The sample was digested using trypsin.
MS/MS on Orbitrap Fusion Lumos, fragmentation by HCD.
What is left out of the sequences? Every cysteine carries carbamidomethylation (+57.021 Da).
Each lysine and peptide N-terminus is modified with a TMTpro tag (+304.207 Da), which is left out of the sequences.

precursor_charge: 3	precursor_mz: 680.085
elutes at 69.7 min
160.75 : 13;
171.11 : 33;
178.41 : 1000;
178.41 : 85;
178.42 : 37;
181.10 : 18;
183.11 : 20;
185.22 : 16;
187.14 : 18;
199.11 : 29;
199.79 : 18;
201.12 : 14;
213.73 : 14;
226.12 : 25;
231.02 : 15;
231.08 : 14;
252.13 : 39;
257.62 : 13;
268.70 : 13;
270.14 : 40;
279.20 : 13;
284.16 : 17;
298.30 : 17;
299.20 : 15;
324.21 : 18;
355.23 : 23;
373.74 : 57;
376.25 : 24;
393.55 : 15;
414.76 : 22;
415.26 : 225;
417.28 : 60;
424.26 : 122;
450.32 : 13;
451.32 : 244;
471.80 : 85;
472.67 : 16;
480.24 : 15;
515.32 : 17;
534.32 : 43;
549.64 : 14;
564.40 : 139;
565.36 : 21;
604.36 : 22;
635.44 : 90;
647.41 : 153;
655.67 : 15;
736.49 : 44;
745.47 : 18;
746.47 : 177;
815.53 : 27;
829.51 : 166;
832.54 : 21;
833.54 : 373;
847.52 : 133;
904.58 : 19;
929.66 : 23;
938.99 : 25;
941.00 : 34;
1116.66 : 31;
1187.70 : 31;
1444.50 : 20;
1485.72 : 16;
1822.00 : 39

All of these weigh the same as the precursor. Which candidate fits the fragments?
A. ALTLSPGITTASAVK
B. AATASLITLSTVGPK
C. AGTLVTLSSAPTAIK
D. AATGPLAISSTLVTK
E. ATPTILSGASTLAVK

Pick C, AGTLVTLSSAPTAIK. Ion types: b and y; matched: 2 for A, 2 for B, 12 for C, 2 for D and 3 for E.

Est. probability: 99%
Peak labels:
- 171.11: PT-CO internal
- 181.10: PT-H2O internal
- 183.11: VT-H2O internal
- 199.11: PT internal
- 201.12: VT internal
- 252.13: APT-H2O internal
- 270.14: APT internal
- 376.25: b1
- 415.26: b2-H2O
- 417.28: y5^2
- 451.32: y1
- 534.32: b3
- 564.40: y2
- 635.44: y3
- 647.41: b4
- 736.49: y4
- 746.47: b5
- 815.53: y5-H2O
- 829.51: b6-H2O
- 833.54: y5
- 847.52: b6
- 904.58: y6
- 1116.66: b9-H2O
- 1187.70: b10-H2O